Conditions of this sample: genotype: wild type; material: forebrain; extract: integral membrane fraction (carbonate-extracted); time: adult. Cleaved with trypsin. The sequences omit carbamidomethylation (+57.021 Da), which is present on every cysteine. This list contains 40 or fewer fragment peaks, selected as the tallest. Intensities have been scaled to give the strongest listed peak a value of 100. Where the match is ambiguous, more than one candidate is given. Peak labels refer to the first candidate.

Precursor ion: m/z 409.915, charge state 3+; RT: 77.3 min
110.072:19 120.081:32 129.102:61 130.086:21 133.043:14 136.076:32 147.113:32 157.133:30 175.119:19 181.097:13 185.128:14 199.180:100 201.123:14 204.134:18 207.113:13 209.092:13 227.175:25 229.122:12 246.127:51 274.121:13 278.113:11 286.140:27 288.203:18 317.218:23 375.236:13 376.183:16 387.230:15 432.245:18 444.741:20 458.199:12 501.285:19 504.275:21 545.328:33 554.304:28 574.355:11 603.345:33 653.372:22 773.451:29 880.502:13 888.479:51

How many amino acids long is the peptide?
The peptide has 11 residues.

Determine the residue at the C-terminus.
Lysine (K).

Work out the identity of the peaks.
- y1-H2O+, 129.102
- y1-NH3+, 130.086
- y1+, 147.113
- a2+, 199.180
- b2+, 227.175
- internal-IDG, 286.140
- y3+, 376.183
- y7++, 387.230
- y8++, 444.741
- y9++, 501.285
- y4+, 504.275
- y5+, 603.345
- y7+, 773.451
- y8+, 888.479

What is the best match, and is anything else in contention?
ILIDGIVKNDK [confident, 99%]